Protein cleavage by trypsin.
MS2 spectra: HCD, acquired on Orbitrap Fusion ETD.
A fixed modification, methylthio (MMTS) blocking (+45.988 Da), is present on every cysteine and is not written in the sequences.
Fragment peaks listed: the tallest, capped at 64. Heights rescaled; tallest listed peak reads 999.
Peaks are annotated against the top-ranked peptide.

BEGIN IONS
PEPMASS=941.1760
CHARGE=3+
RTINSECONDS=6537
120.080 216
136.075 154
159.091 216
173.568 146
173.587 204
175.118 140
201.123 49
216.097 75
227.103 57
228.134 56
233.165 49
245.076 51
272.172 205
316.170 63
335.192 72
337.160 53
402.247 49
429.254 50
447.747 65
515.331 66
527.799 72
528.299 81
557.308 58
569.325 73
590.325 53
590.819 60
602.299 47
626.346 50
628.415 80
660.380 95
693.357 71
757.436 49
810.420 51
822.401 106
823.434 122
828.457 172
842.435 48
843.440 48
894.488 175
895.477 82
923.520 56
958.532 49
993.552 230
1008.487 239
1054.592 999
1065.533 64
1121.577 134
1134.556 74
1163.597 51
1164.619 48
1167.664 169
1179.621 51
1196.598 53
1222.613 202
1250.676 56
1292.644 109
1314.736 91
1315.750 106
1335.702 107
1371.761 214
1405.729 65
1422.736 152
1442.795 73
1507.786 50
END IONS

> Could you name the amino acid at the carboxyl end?
R = arginine.

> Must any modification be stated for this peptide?
No.

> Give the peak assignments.
- y(1) +R, 175.118
- y(3) +NL, 402.247
- y(4) +L, 515.331
- y(5) +L, 628.415
- y(9), 1054.592
- y(9)²⁺, 527.799
- y(10) +L, 1167.664
- y(11) +F, 1314.736
- y(12) +G, 1371.761
- y(13) +A, 1442.795
- b(4), 337.160
- b(7) +PIL, 660.380
- b(8) +Y, 823.434
- b(9) +A, 894.488
- b(9)²⁺, 447.747
- b(10) +V, 993.552
- b(11) +W, 1179.621
- b(11)²⁺, 590.325
- b(12) +A, 1250.676
- b(15) +EAG, 1507.786
- int(PE), 227.103
- int(LN), 228.134
- F immonium, 120.080
- Y immonium, 136.075
- W immonium, 159.091
- y(9)²⁺ isotope, 528.299
- y(11) isotope, 1315.750

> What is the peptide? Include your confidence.
GHAAPILYAVWAEAGFLPEAELLNLR
Match confidence: very strong

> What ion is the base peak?
The peak at m/z 1054.592 is y(9): the last 9 residues (PEAELLNLR), charge 1+.

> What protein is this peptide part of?
Transketolase (Tkt, P40142), residues 76 to 101.